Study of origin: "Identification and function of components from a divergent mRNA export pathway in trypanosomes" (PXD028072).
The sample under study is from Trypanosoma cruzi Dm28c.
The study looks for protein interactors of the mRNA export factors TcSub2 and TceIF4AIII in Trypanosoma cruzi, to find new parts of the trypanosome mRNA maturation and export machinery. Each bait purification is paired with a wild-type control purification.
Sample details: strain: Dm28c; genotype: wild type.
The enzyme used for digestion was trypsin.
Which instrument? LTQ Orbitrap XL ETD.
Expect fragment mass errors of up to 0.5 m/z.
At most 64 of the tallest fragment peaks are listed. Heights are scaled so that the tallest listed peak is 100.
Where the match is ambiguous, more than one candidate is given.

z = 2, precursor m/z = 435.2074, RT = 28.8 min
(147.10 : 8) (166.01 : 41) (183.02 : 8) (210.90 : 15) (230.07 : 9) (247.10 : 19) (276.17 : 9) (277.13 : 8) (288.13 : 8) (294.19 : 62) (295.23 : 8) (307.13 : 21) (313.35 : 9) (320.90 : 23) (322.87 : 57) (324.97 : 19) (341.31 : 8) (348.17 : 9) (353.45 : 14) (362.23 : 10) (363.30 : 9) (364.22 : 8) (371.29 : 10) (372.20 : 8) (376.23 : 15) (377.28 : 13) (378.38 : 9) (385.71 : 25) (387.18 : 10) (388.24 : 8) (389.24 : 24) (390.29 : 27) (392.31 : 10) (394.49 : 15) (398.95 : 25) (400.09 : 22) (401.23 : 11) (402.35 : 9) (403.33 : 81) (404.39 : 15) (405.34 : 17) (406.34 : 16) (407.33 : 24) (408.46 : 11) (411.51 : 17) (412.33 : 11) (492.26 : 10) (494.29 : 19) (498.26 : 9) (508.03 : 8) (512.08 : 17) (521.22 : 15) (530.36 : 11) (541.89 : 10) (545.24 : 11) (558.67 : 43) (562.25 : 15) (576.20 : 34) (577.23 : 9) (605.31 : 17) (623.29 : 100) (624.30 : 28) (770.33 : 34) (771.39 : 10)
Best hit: VM(ox)EAEFK
Confidence: near certain
Other contenders: none close
Molecular formula: C38H60N8O13S; Calculated mass: 868.4001 Da; Share of listed intensity explained: 33%; Cleavages seen: 5 of 6; Protein: Ribonucleoprotein p18 (TCDM_06471, V5BGM9); Protein's organism: Trypanosoma cruzi; Observed mass: 868.400 Da
Marked peaks:
| m/z | ion |
|---|---|
| 147.10 | y1 |
| 294.19 | y2 |
| 494.29 | y4 |
| 623.29 | y5 |
| 770.33 | y6 |
| 385.71 | y6^2 |
| 247.10 | b2 |
| 376.23 | b3 |
| 576.20 | b5 |
| 276.17 | y2-18 |
| 605.31 | y5-18 |
| 348.17 | a3 |
| 577.23 | b5 13C |
| 624.30 | y5 13C |
| 771.39 | y6 13C |